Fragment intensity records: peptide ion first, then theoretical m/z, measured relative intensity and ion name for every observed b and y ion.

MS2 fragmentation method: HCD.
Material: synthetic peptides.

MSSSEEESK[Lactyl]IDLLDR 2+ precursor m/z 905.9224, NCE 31
175.119	98	y1
219.080	30	b2
290.146	47	y2
306.112	7	b3
393.144	4	b4
403.230	39	y3
516.314	65	y4
522.186	13	b5
534.214	1	b9^2
631.341	84	y5
645.333	2	y10^2
651.229	5	b6
709.854	1	y11^2
744.425	93	y6
780.272	10	b7
840.402	1	y14^2
867.304	4	b8
944.541	50	y7
1031.573	100	y8
1067.420	3	b9
1160.616	83	y9
1180.504	1	b10
1289.658	76	y10
1295.531	1	b11
1418.701	24	y11
1505.733	17	y12
1592.765	22	y13

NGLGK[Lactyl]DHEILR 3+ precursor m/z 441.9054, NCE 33
172.072	17	b2
175.119	33	y1
285.156	5	b3
288.203	14	y2
334.198	19	y5^2
391.711	17	y6^2
401.287	19	y3
491.769	18	y7^2
520.280	100	y8^2
530.330	30	y4
576.822	8	y9^2
605.333	7	y10^2
667.389	32	y5
782.416	41	y6
982.532	2	y7
1039.553	8	y8

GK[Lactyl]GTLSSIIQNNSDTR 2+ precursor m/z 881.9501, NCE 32
175.119	100	y1
258.145	92	b2
276.167	79	y2
315.166	38	b3
391.194	19	y3
416.214	19	b4
478.226	32	y4
529.298	26	b5
574.289	9	y10^2
592.269	23	y5
616.330	5	b6
617.805	8	y11^2
706.311	33	y6
753.381	26	y14^2
816.446	6	b8
834.370	66	y7
853.439	11	y15^2
929.530	5	b9
947.454	83	y8
1057.589	9	b10
1060.538	25	y9
1147.570	33	y10
1234.602	78	y11
1347.686	48	y12
1448.734	9	y13
1505.755	19	y14